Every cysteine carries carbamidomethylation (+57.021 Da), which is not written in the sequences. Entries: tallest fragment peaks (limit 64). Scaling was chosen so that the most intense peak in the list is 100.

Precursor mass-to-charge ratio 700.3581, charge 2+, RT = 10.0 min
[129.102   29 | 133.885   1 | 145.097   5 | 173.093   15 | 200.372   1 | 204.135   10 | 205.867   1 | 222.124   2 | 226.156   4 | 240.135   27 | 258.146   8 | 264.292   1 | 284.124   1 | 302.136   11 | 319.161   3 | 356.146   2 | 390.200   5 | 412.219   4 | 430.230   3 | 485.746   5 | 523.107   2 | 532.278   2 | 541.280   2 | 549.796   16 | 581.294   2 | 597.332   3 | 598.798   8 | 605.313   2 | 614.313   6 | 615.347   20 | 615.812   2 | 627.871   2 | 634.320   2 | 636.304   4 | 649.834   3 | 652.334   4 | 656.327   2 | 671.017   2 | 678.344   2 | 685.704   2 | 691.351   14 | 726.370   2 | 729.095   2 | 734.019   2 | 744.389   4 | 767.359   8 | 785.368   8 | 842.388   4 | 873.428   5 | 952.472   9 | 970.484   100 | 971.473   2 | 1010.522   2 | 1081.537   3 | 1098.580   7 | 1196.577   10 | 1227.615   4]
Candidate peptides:
#1 TAEKPEEPKADGK (confidence 99%)
Precursor mass error: +1.8 ppm
Share of listed intensity explained: 91%
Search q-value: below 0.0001
Protein: Uncharacterized protein (TGME49_248740, S8G0I2)
Protein's organism: Toxoplasma gondii
Neutral mass: 1398.702 Da
Order not fixed by the main ion series: P8-K9, G12-K13
Ions assigned: [(204.14, "y2 +GK"), (319.16, "y3 +D"), (390.20, "y4 +A"), (615.35, "y6 +PK"), (744.39, "y7 +E"), (873.43, "y8 +E"), (970.48, "y9 +P"), (485.75, "y9(2+)"), (1098.58, "y10 +K"), (549.80, "y10(2+)"), (1227.62, "y11 +E"), (614.31, "y11(2+)"), (649.83, "y12(2+) +A"), (173.09, "b2 +TA"), (302.14, "b3 +E"), (430.23, "b4 +K"), (656.33, "b6 +PE"), (785.37, "b7 +E"), (1010.52, "b9 +PK"), (541.28, "b10(2+) +A"), (1196.58, "b11 +D"), (598.80, "b11(2+)"), (129.10, "y1-H2O"), (597.33, "y6-H2O"), (726.37, "y7-H2O"), (952.47, "y9-H2O"), (605.31, "y11-H2O(2+)"), (284.12, "b3-H2O"), (412.22, "b4-H2O"), (767.36, "b7-H2O"), (532.28, "b10-H2O(2+)"), (145.10, "a2"), (691.35, "precursor-H2O(2+)"), (226.16, "internal KP"), (240.14, "internal EK-H2O"), (258.15, "internal EK"), (356.15, "internal PEE"), (581.29, "internal PEEPK"), (652.33, "internal PEEPKA")]

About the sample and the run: The sample was obtained from Toxoplasma gondii ME49. Recorded for this sample: strain: ME49; extract: in-gel tryptic digest. enzyme=trypsin. Spectrometer: Orbitrap Eclipse.